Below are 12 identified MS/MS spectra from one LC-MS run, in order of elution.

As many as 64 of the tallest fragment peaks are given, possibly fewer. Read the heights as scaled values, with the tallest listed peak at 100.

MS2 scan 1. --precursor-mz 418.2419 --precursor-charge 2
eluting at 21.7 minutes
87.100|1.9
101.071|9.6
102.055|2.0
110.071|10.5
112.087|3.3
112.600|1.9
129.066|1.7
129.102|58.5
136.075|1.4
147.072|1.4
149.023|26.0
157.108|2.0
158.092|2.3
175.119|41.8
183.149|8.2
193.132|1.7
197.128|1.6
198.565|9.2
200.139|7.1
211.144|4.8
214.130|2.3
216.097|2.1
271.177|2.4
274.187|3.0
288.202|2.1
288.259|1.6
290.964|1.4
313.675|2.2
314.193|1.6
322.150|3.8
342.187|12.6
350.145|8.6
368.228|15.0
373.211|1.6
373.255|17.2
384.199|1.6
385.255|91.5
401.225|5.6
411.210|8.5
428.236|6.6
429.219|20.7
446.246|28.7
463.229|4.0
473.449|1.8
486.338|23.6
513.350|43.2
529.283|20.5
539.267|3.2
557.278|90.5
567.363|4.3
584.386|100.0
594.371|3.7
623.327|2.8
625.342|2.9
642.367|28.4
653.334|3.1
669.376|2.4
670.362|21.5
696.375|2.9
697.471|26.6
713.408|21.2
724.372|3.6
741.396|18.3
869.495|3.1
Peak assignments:
  175.119 y1 +R
  274.187 y2 +V
  373.255 y3 +V
  486.338 y4 +L
  350.145 b3 +[-17.0265]-QTH
  463.229 b4 +L
  157.108 y1-H2O
  158.092 y1-NH3
  322.150 a3
  101.071 immonium Q
  110.071 immonium H
  112.087 immonium R-NH3
Interpretation: [-17.0265]-QTHLVVR
Certainty: 90%
Modified residues: cyclisation to pyroglutamate on the N-terminus | Monoisotopic mass: 834.4712 Da | Error: -2.3 ppm
Looks chimeric with: RGQSQIAKPIR [z=3] - b2 214.130, y2 288.202, b3 342.187, y3 385.255, b4 429.219, y4 513.350, b5 557.278, y5 584.386, b6 670.362, y6 697.471, b7 741.396, b8 869.495

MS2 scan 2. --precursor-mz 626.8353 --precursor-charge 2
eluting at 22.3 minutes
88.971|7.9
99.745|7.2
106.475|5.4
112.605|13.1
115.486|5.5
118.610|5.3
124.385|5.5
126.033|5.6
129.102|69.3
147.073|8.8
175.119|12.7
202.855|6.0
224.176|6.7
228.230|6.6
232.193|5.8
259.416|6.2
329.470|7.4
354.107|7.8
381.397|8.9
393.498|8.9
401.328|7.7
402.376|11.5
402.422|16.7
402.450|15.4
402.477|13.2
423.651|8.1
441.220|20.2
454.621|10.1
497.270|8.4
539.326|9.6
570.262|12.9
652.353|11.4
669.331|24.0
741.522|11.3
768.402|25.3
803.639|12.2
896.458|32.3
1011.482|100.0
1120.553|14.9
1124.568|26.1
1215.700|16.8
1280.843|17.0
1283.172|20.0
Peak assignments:
  175.119 y1 +R
  441.220 y3 +HE
  570.262 y4 +E
  669.331 y5 +V
  768.402 y6 +V
  896.458 y7 +Q
  1011.482 y8 +D
  1124.568 y9 +I
  224.176 b2-H2O
Interpretation: KIDQVVEHER
Certainty: 99%
Modified residues: none | Monoisotopic mass: 1251.6571 Da | Error: -0.9 ppm | Protein's organism: Schistosoma mansoni

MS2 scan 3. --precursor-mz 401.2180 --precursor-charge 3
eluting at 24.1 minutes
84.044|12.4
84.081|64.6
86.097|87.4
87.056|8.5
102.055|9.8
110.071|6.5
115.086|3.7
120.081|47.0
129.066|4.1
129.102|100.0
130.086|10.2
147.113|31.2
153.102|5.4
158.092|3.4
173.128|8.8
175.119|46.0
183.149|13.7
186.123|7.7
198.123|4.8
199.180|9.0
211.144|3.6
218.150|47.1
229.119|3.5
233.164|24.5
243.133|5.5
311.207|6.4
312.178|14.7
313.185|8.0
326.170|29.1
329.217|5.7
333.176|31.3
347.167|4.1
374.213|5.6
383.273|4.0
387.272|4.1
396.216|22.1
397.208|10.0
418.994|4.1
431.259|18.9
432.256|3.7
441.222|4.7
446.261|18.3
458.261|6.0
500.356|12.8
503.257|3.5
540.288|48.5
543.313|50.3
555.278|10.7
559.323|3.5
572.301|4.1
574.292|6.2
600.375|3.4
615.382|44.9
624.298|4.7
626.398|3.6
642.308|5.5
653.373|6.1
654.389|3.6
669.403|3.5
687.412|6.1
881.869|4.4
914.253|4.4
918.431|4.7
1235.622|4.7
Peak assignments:
  147.113 y1 +K
  218.150 y2 +A
  333.176 y3 +D
  446.261 y4 +I
  543.313 y5 +P
  329.217 b3 +SKI
  458.261 b4 +E
  572.301 b5 +N
  129.102 y1-H2O
  130.086 y1-NH3
  198.123 b2-H2O
  311.207 b3-H2O
  555.278 b5-NH3
  642.308 b6-NH3
  326.170 internal PID
  397.208 internal PIDA
  84.044 immonium E-H2O
  84.081 immonium K-NH3
  86.097 immonium L/I
  87.056 immonium N
  102.055 immonium E
Interpretation: SKIENSPIDAK
Certainty: 99%
Modified residues: none | Monoisotopic mass: 1200.6350 Da | Error: -2.4 ppm | Protein's organism: Schistosoma mansoni

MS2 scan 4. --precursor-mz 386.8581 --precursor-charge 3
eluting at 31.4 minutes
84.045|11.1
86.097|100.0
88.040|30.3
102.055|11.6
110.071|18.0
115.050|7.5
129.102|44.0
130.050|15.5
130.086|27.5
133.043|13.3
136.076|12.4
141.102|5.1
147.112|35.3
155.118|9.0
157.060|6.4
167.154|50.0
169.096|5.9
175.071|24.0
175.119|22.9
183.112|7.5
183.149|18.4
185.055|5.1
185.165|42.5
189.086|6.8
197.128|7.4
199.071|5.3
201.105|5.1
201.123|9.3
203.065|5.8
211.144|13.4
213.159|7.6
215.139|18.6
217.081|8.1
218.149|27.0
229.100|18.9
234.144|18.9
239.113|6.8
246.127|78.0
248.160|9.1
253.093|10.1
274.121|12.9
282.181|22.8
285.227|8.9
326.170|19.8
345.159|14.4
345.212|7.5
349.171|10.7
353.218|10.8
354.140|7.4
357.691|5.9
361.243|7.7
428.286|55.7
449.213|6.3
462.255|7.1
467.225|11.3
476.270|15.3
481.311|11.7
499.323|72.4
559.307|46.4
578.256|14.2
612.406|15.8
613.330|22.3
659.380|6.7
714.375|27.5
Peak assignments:
  147.112 y1 +K
  248.160 y2 +T
  361.243 y3 +L
  476.270 y4 +D
  613.330 y5 +H
  714.375 y6 +T
  357.691 y6(2+)
  203.065 b2 +DS
  129.102 y1-H2O
  130.086 y1-NH3
  185.055 b2-H2O
  88.040 a1
  175.071 a2
  354.140 internal THD
  467.225 internal LTHD
  84.045 immonium E-H2O
  86.097 immonium L/I
  102.055 immonium E
  110.071 immonium H
Interpretation: DSELTHDLTK
Certainty: 99%
Modified residues: none | Monoisotopic mass: 1157.5564 Da | Error: -3.4 ppm | Protein's organism: Schistosoma mansoni

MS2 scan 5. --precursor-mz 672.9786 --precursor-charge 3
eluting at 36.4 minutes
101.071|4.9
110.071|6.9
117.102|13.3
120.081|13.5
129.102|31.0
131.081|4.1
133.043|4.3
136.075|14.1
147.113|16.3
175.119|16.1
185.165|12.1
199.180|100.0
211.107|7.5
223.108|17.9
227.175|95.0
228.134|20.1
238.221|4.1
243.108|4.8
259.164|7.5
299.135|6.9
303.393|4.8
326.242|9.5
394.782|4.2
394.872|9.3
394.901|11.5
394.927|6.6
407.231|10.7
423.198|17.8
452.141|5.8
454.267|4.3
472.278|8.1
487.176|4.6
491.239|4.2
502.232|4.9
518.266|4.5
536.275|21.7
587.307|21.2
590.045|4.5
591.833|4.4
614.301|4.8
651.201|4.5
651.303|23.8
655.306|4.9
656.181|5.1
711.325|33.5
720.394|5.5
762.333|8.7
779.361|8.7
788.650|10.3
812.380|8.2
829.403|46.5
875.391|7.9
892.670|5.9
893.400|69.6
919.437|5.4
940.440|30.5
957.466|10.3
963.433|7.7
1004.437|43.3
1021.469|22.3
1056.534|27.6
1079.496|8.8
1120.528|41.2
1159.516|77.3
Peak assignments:
  175.119 y1 +R
  491.239 y4 +GC[+57.0215]V
  711.325 y6 +GY
  1159.516 y10
  131.081 a2
  133.043 immonium C(cam)
  136.075 immonium Y
Interpretation: SAIPNSC[+57.0215]KPTSYGYGC[+57.0215]VR
Certainty: 90%
Modified residues: carbamidomethylation on C7 and carbamidomethylation on C16 | Monoisotopic mass: 2015.9193 Da | Error: -2.7 ppm | Protein's organism: Schistosoma mansoni
Looks chimeric with: LLVQNQDEM[+15.9949]IK [z=2] - y1 147.113, b2 227.175, b3 326.242, y3 407.231, y4 536.275, y5 651.303, y6 779.361, y7 893.400, y9 1120.528

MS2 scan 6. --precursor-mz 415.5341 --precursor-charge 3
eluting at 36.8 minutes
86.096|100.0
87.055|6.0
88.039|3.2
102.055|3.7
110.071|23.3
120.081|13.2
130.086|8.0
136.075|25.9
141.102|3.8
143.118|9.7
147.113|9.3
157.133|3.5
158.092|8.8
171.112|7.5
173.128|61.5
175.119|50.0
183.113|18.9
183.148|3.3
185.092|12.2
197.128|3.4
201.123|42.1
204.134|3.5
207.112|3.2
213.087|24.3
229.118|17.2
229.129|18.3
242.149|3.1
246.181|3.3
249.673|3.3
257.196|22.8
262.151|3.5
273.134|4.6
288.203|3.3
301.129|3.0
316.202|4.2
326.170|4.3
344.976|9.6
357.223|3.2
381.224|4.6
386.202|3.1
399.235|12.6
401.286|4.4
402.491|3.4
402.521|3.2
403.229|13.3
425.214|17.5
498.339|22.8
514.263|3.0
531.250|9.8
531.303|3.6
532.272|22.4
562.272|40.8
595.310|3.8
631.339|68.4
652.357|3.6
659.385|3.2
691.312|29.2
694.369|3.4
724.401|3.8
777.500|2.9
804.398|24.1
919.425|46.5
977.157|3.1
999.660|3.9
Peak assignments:
  175.119 y1 +R
  262.151 y2 +S
  425.214 y3 +Y
  562.272 y4 +H
  691.312 y5 +E
  804.398 y6 +L
  919.425 y7 +D
  229.118 b2 +LD
  326.170 b3 +P
  158.092 y1-NH3
  201.123 a2
  185.092 internal DP-CO
  213.087 internal DP
  273.134 internal HY-CO
  301.129 internal HY
  86.096 immonium L/I
  88.039 immonium D
  102.055 immonium E
  110.071 immonium H
  136.075 immonium Y
Interpretation: LDPDLEHYSR
Certainty: 99%
Modified residues: none | Monoisotopic mass: 1243.5833 Da | Error: -2.3 ppm | Protein's organism: Schistosoma mansoni

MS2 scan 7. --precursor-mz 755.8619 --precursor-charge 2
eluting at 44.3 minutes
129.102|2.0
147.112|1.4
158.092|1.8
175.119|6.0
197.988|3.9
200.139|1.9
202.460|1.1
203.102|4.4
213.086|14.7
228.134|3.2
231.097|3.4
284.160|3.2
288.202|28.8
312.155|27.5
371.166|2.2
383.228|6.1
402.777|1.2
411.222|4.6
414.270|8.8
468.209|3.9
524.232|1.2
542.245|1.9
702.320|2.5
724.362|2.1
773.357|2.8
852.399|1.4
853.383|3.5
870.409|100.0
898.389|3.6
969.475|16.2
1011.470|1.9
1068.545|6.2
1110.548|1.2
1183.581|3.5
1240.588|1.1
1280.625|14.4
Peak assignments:
  175.119 y1 +R
  702.320 y6
  773.357 y7 +A
  870.409 y8 +P
  969.475 y9 +V
  1068.545 y10 +V
  1183.581 y11 +D
  1280.625 y12 +P
  231.097 b2 +TE
  542.245 b5 +PDV
  158.092 y1-NH3
  852.399 y8-H2O
  853.383 y8-NH3
  213.086 b2-H2O
  524.232 b5-H2O
  203.102 a2
  312.155 internal PDV
  411.222 internal PDVV
Interpretation: TEPDVVPAGSYYGR
Certainty: 99%
Modified residues: none | Monoisotopic mass: 1509.7100 Da | Error: -0.5 ppm | Protein's organism: Schistosoma mansoni

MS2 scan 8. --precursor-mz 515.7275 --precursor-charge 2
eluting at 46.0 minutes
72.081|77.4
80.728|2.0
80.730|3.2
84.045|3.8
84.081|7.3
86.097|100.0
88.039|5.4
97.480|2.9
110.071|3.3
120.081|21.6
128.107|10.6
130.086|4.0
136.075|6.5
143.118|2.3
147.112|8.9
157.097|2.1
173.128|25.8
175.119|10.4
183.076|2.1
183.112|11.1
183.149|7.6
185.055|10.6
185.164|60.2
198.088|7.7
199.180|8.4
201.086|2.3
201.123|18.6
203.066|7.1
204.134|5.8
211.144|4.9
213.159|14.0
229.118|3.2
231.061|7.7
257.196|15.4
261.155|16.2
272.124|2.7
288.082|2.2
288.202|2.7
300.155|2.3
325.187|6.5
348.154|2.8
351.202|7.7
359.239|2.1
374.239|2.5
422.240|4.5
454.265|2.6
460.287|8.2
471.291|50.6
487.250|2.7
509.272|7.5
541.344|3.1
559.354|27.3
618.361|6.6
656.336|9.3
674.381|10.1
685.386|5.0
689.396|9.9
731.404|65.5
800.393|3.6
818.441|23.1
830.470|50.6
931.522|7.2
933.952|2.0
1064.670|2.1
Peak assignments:
  147.112 y1 +K
  204.134 y2 +G
  351.202 y3 +F
  422.240 y4 +A
  509.272 y5 +S
  656.336 y6 +F
  800.393 y8 +GS
  231.061 b2 +DD
  288.082 b3 +G
  130.086 y1-NH3
  88.039 a1
  203.066 a2
  84.081 immonium K-NH3
  120.081 immonium F
Interpretation: DDGSFSAFGK
Certainty: 90%
Modified residues: none | Monoisotopic mass: 1029.4403 Da | Error: +0.1 ppm | Protein's organism: Schistosoma mansoni
Looks chimeric with: LVEAFPINK [z=2] - b2 213.159, y2 261.155, y3 374.239, y4 471.291, y5 618.361, y6 689.396, y7 818.441

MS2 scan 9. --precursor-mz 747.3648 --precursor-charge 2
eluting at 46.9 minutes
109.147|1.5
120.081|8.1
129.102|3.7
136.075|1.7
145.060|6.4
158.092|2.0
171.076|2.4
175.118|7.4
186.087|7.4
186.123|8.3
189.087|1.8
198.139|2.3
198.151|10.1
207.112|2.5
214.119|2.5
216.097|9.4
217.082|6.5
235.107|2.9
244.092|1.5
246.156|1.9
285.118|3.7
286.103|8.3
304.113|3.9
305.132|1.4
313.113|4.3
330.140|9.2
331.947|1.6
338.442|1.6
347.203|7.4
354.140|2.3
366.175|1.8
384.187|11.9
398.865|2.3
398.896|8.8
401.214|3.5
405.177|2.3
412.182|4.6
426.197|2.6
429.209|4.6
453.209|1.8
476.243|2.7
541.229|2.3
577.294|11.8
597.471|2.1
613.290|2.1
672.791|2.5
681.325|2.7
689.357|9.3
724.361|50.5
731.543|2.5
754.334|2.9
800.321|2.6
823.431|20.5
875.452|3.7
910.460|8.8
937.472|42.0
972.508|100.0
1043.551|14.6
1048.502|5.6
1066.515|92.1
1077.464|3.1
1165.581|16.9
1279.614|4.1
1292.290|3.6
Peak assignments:
  175.118 y1 +R
  689.357 y6
  875.452 y8 +SV
  972.508 y9 +P
  1043.551 y10 +A
  217.082 b2 +SE
  304.113 b3 +S
  158.092 y1-NH3
  286.103 b3-H2O
  189.087 a2
  120.081 immonium F
Interpretation: SESFAPSVGNELTR
Certainty: 99%
Modified residues: none | Monoisotopic mass: 1492.7158 Da | Error: -0.5 ppm | Protein's organism: Schistosoma mansoni
Looks chimeric with: SGANVENVFTETAR [z=2] - b2 145.060, b3 216.097, y2 246.156, b4 330.140, y3 347.203, b5 429.209, y4 476.243, y5 577.294, y6 724.361, y7 823.431, y8 937.472, y9 1066.515, y10 1165.581

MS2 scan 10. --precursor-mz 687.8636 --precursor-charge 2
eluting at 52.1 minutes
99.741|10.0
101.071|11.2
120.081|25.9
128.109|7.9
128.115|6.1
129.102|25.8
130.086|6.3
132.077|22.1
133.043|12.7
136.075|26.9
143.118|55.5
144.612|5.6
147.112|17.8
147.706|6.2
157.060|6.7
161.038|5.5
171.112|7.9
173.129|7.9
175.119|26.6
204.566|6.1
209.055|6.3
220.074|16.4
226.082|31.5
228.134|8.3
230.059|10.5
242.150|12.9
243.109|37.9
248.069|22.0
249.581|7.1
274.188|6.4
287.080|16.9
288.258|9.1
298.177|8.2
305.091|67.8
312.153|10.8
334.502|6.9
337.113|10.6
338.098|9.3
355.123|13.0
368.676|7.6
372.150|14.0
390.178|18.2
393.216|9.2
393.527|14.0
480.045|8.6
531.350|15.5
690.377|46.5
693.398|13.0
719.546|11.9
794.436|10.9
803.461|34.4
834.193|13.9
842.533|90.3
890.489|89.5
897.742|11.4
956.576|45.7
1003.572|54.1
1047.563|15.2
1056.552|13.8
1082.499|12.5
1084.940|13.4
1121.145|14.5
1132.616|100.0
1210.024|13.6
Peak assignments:
  175.119 y1 +R
  274.188 y2 +V
  690.377 y6
  803.461 y7 +I
  890.489 y8 +S
  1003.572 y9 +L
  1132.616 y10 +E
  243.109 b2 +NQ
  372.150 b3 +E
  226.082 b2-NH3
  355.123 b3-NH3
  101.071 immonium Q
Interpretation: NQELSISLSEVR
Certainty: 99%
Modified residues: none | Monoisotopic mass: 1373.7151 Da | Error: -1.8 ppm
Looks chimeric with: C[+57.0215]SGINPTIALTVK [z=2] - y1 147.112, b2 248.069, b3 305.091, y5 531.350, y8 842.533, y9 956.576

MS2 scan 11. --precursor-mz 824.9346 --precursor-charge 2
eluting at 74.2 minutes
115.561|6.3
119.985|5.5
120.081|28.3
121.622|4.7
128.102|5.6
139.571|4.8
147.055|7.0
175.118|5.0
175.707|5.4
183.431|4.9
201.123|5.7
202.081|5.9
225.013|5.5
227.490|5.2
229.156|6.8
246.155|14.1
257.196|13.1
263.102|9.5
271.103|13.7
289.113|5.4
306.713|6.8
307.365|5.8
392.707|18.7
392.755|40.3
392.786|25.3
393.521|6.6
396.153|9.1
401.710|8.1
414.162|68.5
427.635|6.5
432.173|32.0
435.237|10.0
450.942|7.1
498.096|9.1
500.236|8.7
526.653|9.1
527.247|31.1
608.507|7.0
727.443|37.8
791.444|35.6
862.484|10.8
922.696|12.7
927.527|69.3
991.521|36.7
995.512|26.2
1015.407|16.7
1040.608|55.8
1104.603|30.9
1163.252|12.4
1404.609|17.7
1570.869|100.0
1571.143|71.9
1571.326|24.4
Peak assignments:
  175.118 y1 +R
  435.237 y3 +M[+15.9949]L
  791.444 y7
  862.484 y8 +A
  991.521 y9 +E
  1104.603 y10 +I
  432.173 b4
  727.443 y7-CH4SO
  927.527 y9-CH4SO
  1040.608 y10-CH4SO
  414.162 b4-H2O
  527.247 b5-H2O
  271.103 internal SNS-H2O
  289.113 internal SNS
Interpretation: [+42.0106]-TSNSLIEAGSIVM[+15.9949]LR
Certainty: 99%
Modified residues: acetylation on the N-terminus and oxidation on M13 | Monoisotopic mass: 1647.8502 Da | Error: +2.7 ppm | Protein's organism: Schistosoma mansoni

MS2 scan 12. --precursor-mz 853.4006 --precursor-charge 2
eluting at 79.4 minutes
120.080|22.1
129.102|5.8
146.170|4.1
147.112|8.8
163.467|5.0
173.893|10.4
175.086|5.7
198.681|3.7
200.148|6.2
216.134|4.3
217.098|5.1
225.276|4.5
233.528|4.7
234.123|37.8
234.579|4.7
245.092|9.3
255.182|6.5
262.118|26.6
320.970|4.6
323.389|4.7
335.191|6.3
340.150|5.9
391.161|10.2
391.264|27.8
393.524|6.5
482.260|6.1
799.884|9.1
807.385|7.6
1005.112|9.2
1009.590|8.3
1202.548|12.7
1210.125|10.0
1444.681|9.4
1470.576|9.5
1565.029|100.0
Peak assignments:
  147.112 y1 +K
  335.191 y3 +TS
  482.260 y4 +F
  1202.548 y10
  1444.681 y12 +EL
  262.118 b2 +NF
  391.161 b3 +E
  129.102 y1-H2O
  216.134 y2-H2O
  245.092 b2-NH3
  234.123 a2
  120.080 immonium F
Interpretation: NFELDYLEEAFTSK
Certainty: 90%
Modified residues: none | Monoisotopic mass: 1704.7883 Da | Error: -1.0 ppm | Protein's organism: Schistosoma mansoni

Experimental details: Sample origin: Schistosoma mansoni. Dissected worm fragments were sonicated, denatured with RapiGest, reduced, alkylated and trypsin-digested; 700 ng of peptides per run were separated over a 90 min gradient on a Q Exactive HF in positive mode with Top16 DDA. Conditions of this sample: material: esophageal fragment of adult worm; time: adult, 45 days after mouse infection. Proteolytic enzyme: trypsin. The instrument was Q Exactive HF.